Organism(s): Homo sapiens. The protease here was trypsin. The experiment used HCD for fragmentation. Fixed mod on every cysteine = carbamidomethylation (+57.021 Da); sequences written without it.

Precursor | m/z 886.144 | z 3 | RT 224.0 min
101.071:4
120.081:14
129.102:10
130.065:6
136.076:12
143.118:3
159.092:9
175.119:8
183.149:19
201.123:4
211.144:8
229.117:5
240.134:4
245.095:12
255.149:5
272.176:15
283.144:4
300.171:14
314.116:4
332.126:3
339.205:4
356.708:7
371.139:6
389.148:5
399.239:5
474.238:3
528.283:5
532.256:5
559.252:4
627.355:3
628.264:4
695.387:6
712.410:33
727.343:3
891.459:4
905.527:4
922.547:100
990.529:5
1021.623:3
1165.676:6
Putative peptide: WLVEVSYLPM[Oxidation]SGLGSVPIPLQQAR
P(correct): 90%
Mods: oxidation on M10
Formula: C122H194N30O34S
Theoretical neutral mass: 2655.4094 Da
Share of listed intensity explained: 81%
Bond coverage: 10 of 23
Order taken from the database: W1-L2, S6-L8, P9-L13, G14-S15, P17-I18, P19-A23
Peak identities: immonium Q = 101.071, immonium Y = 136.076, immonium W = 159.092, y1 = 175.119, LP-28 internal = 183.149, VE-28 internal = 201.123, LP internal = 211.144, VE internal = 229.117, PM[Oxidation] internal = 245.095, a2 = 272.176, b2 = 300.171, PM[Oxidation]S-18 internal = 314.116, PM[Oxidation]S internal = 332.126, PLQ internal = 339.205, y6^2 = 356.708, PM[Oxidation]SG internal = 389.148, b3 = 399.239, b4 = 528.283, PM[Oxidation]SGLG internal = 559.252, b5 = 627.355, y6-17 = 695.387, y6 = 712.410, y8-17 = 905.527, y8 = 922.547, b8 = 990.529, y9 = 1021.623, y11 = 1165.676